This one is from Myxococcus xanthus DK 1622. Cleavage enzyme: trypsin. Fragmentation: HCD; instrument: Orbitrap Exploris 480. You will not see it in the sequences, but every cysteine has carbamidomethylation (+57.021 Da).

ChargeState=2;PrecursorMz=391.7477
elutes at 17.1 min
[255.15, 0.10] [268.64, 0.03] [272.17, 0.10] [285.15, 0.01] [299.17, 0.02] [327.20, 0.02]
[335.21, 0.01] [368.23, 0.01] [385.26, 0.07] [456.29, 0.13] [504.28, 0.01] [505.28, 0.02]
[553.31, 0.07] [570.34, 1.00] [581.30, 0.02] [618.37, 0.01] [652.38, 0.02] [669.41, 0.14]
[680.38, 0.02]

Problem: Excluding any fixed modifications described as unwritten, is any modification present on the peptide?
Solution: No reportable modification.

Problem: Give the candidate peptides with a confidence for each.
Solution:
1. LVNALPR	99%

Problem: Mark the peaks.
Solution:
mz,ion
570.34,y5
669.41,y6
456.29,y4
272.17,y2
255.15,y2-NH3
553.31,y5-NH3
385.26,y3
327.20,b3
299.17,internal NAL
652.38,y6-NH3
368.23,y3-NH3
285.15,internal VNA
335.21,y6²⁺

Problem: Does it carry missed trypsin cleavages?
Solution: Missed cleavages: none.

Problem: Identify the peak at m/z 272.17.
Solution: Assignment for m/z 272.17: y2, i.e. the last 2 residues (PR), charge 1+.